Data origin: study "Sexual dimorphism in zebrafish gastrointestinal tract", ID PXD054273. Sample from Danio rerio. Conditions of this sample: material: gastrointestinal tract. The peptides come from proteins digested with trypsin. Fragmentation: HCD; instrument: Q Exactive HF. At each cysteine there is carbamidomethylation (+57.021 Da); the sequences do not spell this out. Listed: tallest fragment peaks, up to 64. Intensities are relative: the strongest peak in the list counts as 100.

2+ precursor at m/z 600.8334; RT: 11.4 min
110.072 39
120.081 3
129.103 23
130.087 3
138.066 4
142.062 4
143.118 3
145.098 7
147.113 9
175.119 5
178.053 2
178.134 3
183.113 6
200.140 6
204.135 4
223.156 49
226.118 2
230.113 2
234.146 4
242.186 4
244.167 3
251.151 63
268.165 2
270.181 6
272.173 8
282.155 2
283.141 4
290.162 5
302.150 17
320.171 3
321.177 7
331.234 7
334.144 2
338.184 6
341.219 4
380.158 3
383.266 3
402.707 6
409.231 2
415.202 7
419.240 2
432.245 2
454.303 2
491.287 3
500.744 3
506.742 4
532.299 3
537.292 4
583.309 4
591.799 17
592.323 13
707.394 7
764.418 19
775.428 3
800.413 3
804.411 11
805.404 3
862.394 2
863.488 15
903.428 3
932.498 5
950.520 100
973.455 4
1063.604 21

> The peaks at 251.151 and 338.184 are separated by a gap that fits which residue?
That is a gap of 87.033, so it matches serine (S) (residue mass 87.032).

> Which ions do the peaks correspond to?
110.072 imm. H
175.119 y1+
223.156 a2+
251.151 b2+
272.173 y2+
320.171 b3-H2O+
338.184 b3+
409.231 y3+
419.240 b4-H2O+
432.245 y8++
532.299 y10++
537.292 y4+
592.323 parent-NH3++
707.394 y6+
764.418 y7+
863.488 y8+
932.498 y9-H2O+
950.520 y9+
1063.604 y10+

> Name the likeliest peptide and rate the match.
HLSVGGIQHPR (secure)

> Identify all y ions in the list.
y1, y2, y3, y4, y6, y7, y8, y9 and y10.